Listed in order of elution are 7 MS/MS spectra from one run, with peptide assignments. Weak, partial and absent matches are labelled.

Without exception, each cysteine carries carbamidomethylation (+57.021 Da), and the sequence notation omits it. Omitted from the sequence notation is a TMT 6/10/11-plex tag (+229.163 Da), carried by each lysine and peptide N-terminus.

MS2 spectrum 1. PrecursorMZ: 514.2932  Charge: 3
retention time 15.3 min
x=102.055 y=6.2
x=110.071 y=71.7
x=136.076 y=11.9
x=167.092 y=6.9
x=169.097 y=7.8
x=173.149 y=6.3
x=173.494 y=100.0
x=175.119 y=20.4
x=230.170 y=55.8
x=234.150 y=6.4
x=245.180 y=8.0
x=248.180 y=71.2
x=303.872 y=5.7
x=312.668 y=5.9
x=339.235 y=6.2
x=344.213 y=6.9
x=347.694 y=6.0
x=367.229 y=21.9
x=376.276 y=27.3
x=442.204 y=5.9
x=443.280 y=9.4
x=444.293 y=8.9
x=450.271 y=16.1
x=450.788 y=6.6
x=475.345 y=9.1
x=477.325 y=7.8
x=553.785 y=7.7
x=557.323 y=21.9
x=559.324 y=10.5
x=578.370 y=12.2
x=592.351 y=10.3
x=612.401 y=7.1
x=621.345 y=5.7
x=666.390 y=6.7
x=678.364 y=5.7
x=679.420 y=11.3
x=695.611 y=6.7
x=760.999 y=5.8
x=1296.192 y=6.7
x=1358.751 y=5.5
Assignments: none made
Ranked matches: unassigned

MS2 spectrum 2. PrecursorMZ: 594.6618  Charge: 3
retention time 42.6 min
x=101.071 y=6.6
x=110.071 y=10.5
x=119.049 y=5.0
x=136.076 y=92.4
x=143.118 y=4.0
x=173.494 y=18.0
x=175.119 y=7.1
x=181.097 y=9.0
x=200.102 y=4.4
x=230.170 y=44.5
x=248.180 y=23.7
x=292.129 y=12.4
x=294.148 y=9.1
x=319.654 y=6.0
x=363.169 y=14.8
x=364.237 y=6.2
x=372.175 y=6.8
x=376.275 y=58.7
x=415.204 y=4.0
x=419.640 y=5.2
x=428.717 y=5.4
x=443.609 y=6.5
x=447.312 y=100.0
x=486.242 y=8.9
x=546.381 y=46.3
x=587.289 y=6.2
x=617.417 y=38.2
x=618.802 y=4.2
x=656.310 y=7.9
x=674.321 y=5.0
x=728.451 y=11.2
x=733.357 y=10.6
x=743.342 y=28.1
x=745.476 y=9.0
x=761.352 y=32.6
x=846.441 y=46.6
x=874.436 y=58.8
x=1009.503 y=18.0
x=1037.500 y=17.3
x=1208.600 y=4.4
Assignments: none made
Ranked matches: no reliable match

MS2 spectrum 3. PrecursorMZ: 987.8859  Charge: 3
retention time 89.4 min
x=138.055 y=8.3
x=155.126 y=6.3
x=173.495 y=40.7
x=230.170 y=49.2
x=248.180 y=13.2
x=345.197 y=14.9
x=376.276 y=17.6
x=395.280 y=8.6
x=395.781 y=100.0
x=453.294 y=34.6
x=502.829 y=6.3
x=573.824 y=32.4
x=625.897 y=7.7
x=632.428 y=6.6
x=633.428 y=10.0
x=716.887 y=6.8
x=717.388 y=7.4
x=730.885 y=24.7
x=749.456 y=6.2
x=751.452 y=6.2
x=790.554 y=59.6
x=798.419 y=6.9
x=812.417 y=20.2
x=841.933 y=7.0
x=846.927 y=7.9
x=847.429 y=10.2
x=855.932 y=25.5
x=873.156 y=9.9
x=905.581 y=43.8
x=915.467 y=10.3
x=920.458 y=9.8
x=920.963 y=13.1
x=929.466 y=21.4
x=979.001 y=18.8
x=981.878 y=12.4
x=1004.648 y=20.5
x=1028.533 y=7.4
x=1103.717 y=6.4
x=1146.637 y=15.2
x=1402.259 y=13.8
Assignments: none made
Ranked matches: none found
Several fragments fit a peptide of similar m/z: DVTKEDQGEYSFVVDGKK/3 at m/z 987.55, with y1 = 376.276 | y3 = 790.554 | y4 = 905.581 | y5 = 1004.648 | y6 = 1103.717 | b6 = 1146.637

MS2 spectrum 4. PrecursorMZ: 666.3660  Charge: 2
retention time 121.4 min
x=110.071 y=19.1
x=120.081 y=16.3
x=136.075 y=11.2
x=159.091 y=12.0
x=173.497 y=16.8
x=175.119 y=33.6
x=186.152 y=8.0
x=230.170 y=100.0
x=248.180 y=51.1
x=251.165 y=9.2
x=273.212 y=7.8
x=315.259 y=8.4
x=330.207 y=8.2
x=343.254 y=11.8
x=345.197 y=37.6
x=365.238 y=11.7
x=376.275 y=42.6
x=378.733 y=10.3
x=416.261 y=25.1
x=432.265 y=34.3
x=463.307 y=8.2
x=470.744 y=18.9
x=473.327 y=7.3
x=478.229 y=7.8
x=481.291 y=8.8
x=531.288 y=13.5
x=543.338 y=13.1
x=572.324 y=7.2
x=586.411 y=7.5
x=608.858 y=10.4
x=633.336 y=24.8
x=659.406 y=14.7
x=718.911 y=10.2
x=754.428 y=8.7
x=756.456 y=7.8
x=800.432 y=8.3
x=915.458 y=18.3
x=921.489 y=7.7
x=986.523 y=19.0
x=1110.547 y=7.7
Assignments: none made
Ranked matches: unidentified
Several fragments fit a peptide of similar m/z: DNLLDDLQR/2 at m/z 665.86, with y1 = 175.119 | y3 = 416.261 | y4 = 531.288 | b3 = 572.324 | b5 = 800.432 | b6 = 915.458 | y8 = 986.523

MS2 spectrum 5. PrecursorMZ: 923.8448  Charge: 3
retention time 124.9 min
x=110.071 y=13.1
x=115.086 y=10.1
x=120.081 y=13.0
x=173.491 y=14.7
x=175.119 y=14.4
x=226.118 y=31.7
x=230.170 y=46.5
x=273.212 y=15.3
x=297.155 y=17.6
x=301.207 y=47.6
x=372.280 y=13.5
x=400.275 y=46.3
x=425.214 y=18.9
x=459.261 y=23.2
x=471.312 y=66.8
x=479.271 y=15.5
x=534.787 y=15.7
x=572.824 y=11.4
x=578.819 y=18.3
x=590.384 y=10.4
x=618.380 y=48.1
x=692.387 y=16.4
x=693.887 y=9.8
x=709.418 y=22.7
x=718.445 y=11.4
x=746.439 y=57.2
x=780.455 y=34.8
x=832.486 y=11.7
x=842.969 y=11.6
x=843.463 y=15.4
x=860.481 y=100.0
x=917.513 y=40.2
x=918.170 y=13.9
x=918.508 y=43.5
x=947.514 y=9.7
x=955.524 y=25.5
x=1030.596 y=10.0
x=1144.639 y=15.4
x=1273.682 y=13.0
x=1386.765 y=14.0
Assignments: none made
Ranked matches: unknown

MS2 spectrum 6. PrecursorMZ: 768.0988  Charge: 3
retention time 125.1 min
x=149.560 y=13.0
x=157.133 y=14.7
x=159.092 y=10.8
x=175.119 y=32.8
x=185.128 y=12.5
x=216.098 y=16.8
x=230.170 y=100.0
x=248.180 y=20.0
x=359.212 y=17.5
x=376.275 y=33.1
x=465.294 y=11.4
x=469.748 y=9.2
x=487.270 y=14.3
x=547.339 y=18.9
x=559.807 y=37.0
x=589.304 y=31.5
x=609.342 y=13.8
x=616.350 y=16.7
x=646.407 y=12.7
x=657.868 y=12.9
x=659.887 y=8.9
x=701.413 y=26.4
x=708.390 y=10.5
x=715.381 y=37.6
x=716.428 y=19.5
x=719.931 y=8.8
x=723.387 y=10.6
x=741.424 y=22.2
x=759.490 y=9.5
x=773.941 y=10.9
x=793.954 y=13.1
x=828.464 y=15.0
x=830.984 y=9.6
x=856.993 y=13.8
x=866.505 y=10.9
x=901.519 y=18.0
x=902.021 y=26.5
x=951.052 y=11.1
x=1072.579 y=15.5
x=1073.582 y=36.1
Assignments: none made
Ranked matches: no confident match

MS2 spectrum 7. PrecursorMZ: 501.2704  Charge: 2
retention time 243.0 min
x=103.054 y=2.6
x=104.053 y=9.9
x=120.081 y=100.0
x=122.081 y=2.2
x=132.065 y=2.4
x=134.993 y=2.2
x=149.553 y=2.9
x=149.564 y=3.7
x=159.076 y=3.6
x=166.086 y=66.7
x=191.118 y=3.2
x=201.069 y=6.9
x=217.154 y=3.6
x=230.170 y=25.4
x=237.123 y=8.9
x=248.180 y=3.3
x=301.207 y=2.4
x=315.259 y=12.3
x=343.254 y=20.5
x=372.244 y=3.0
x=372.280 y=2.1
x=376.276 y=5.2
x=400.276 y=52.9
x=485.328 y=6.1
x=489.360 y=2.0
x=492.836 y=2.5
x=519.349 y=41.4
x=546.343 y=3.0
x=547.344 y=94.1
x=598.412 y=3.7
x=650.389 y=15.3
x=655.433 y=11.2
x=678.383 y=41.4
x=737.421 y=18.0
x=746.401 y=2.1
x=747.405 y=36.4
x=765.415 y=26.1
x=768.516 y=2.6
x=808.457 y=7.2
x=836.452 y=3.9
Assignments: none made
Ranked matches: none found

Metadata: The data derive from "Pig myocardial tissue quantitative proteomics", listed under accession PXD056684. Taxonomy: Sus scrofa domesticus. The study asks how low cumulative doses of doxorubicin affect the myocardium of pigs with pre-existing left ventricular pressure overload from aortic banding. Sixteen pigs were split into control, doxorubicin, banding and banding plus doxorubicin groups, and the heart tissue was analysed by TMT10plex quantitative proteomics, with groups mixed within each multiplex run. The proteins had been digested by trypsin. Instrument: Orbitrap Fusion (fragmentation by HCD).